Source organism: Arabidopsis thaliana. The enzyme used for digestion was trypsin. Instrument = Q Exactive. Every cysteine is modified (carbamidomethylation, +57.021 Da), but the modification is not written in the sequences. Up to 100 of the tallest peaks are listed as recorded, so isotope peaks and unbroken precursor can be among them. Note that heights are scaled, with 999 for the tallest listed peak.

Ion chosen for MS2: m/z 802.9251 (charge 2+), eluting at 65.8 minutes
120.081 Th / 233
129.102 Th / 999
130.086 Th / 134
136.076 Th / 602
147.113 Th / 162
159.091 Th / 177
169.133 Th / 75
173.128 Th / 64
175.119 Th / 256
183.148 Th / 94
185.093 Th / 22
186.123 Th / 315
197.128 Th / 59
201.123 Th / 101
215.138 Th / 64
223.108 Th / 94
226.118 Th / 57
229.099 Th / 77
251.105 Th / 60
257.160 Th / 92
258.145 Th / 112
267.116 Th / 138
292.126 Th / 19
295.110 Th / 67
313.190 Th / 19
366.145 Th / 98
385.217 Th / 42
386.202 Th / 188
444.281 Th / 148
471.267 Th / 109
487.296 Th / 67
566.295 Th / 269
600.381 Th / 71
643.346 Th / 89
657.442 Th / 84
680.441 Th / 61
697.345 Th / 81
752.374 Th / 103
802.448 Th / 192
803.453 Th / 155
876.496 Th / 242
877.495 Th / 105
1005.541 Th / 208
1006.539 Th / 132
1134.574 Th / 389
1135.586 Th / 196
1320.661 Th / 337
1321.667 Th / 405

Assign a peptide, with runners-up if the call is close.
VGKWEEFEIALQR
Assignment confidence: 99%

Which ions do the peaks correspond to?
y1 (175.119); y4 (487.296); y5 (600.381); y7 (876.496); y8 (1005.541); y9 (1134.574); y10 (1320.661); b4 (471.267); a2 (129.102); internal GK (186.123); F immonium (120.081); W immonium (159.091); y7 13C (877.495); y8 13C (1006.539); y9 13C (1135.586); y10 13C (1321.667)